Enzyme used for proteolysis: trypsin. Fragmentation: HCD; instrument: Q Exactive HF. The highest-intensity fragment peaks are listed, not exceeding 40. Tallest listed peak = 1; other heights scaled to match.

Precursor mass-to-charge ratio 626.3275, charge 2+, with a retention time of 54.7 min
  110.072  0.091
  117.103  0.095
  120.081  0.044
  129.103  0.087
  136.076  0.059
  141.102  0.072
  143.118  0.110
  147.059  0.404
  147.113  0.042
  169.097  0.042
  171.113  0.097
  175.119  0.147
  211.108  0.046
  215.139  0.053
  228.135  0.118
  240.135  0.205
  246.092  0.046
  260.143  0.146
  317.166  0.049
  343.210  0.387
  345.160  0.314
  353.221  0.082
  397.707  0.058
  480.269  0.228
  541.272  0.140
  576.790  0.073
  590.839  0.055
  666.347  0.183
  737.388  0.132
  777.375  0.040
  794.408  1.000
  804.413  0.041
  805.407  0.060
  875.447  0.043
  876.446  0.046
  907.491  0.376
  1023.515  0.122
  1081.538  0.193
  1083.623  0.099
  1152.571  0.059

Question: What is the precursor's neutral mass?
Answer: It is 1250.640 Da, since (m/z − 1.00728) × 2 gives that value.

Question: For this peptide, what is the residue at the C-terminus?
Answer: Arginine (R).

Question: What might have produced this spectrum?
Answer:
1) VAC(+71.04)IGAWHPAR - fairly high

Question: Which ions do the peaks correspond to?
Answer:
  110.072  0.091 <imm(H)>
  117.103  0.095 <?>
  120.081  0.044 <?>
  129.103  0.087 <?>
  136.076  0.059 <?>
  141.102  0.072 <int PA-CO>
  143.118  0.110 <a2>
  147.059  0.404 <?>
  147.113  0.042 <?>
  169.097  0.042 <int PA>
  171.113  0.097 <b2>
  175.119  0.147 <y1>
  211.108  0.046 <?>
  215.139  0.053 <?>
  228.135  0.118 <?>
  240.135  0.205 <?>
  246.092  0.046 <int AC(+71.04)>
  260.143  0.146 <?>
  317.166  0.049 <a3>
  343.210  0.387 <y3>
  345.160  0.314 <b3>
  353.221  0.082 <?>
  397.707  0.058 <y7 2+>
  480.269  0.228 <y4>
  541.272  0.140 <y9 2+>
  576.790  0.073 <y10 2+>
  590.839  0.055 <?>
  666.347  0.183 <y5>
  737.388  0.132 <y6>
  777.375  0.040 <y7-NH3>
  794.408  1.000 <y7>
  804.413  0.041 <?>
  805.407  0.060 <?>
  875.447  0.043 <?>
  876.446  0.046 <?>
  907.491  0.376 <y8>
  1023.515  0.122 <?>
  1081.538  0.193 <y9>
  1083.623  0.099 <?>
  1152.571  0.059 <y10>

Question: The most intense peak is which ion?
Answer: m/z 794.408 = y7; the last 7 residues (GAWHPAR), charge 1+.